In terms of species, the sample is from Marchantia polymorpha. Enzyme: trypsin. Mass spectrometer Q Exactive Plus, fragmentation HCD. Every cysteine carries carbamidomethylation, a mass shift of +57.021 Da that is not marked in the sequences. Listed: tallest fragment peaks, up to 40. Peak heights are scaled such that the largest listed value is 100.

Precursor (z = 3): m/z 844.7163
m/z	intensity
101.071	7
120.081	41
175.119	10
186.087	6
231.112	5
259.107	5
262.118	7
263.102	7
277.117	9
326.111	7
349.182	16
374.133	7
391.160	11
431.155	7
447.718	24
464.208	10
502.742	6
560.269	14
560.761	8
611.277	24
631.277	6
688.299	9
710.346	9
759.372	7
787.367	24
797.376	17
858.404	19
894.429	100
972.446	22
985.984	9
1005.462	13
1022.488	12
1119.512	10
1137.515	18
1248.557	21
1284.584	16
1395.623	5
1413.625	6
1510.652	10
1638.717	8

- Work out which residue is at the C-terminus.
  R, arginine.

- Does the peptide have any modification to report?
  No, there is none to report.

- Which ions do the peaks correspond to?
  m/z 101.071: imm. Q
m/z 120.081: imm. F
m/z 175.119: y1
m/z 186.087: internal AN
m/z 259.107: internal FE-H2O
m/z 262.118: internal NF
m/z 263.102: internal FD
m/z 277.117: internal FE
m/z 349.182: y3
m/z 391.160: internal NFE
m/z 447.718: y8²⁺
m/z 464.208: y4
m/z 502.742: y9-H2O²⁺
m/z 611.277: y5
m/z 631.277: b6
m/z 688.299: b7
m/z 710.346: y6
m/z 759.372: a8
m/z 787.367: b8
m/z 797.376: y7
m/z 858.404: b9
m/z 894.429: y8
m/z 972.446: b10
m/z 1005.462: y9-NH3
m/z 1022.488: y9
m/z 1119.512: b11
m/z 1137.515: y10
m/z 1248.557: b12
m/z 1284.584: y11
m/z 1395.623: b13
m/z 1413.625: y12
m/z 1510.652: b14
m/z 1638.717: b15

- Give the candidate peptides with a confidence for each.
  SRDGTNGVANFEFDQPSVFDSSR
Chance of being right: 99%

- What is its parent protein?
  Photosystem II reaction center Psb28 protein (AXG93_903s1130, A0A176W136), residues 186 to 208.

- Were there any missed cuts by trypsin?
  1, after R2.